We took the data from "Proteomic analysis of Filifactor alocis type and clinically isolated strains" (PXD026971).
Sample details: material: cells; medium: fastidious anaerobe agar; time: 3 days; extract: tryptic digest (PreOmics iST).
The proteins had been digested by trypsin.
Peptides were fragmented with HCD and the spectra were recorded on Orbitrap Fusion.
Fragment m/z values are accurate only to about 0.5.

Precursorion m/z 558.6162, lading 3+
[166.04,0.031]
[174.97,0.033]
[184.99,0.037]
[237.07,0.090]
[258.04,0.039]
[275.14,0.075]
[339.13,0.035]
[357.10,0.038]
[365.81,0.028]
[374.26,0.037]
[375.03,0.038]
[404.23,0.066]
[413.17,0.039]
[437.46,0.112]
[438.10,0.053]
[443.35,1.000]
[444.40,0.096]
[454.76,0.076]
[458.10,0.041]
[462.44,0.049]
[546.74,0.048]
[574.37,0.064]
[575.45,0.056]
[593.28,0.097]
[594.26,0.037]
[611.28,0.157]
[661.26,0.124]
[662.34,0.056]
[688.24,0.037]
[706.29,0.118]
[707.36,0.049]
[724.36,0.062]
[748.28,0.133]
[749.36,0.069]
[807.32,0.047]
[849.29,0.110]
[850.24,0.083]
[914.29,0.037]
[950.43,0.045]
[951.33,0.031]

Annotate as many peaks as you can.
b(2)	237.07
y(2)	275.14
y(3)	374.26
b(8)-H2O^2	404.23
b(8)^2	413.17
b(9)-H2O^2	454.76
y(5)	574.37
b(6)-H2O	593.28
b(6)-H2O+i	594.26
b(6)	611.28
y(6)	661.26
y(6)+i	662.34
b(7)-H2O	706.29
b(7)-H2O+i	707.36
b(7)	724.36
y(7)	748.28
y(7)+i	749.36
b(8)-H2O	807.32
y(8)	849.29
y(9)	950.43
y(9)+i	951.33

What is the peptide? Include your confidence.
#1 VHTADSITTSSAEVQK - 0.99

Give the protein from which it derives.
Phosphoribosylamine--glycine ligase (purD, D6GSD6), residues 885 to 900.

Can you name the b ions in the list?
b2, b6, b7 and b8.

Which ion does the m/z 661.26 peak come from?
For m/z 661.26, the assignment is y(6): the last 6 residues (SAEVQK), charge 1+.

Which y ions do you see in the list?
y2, y3, y5, y6, y7, y8 and y9.